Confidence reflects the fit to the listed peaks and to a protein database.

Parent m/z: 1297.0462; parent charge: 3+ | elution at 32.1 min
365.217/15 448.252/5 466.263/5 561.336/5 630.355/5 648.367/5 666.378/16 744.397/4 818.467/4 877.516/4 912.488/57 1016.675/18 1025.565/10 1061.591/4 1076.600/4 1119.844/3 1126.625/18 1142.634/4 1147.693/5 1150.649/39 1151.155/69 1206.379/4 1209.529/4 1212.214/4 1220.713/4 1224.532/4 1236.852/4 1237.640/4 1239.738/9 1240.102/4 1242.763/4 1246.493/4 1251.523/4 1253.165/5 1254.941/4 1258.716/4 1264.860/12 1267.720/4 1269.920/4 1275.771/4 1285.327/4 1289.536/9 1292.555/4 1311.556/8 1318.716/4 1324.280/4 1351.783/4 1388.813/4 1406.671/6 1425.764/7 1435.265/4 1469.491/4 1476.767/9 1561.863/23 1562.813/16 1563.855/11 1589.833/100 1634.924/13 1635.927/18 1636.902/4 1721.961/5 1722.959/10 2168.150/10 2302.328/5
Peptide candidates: {"FDFTGIPRPTTATAIPPGITISPIGQITLPANGNGGVVK": "60%"}
Observed mass: 3888.117 Da
Fragment matches: internal IPPG at 365.217; internal PPGIT at 466.263; y7 at 630.355; y8 at 744.397; y10 at 912.488; y11 at 1025.565; y12 at 1126.625; y24 2+ at 1150.649; y24 2+ isotope at 1151.155; b25-NH3 2+ at 1253.165; b14 at 1476.767; b15 at 1589.833; y17 at 1634.924; y17 isotope at 1635.927; y18 at 1721.961; y18 isotope at 1722.959; b21 at 2168.150

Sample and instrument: Sample origin: Caulobacter vibrioides NA1000. Conditions of this sample: strain: NA1000; material: cells; genotype: wild type; time: exponential phase; medium: PYE; extract: SCX fraction, IMAC phosphopeptide enrichment. enzyme=trypsin. The instrument in this experiment was Q Exactive; ions were fragmented by HCD.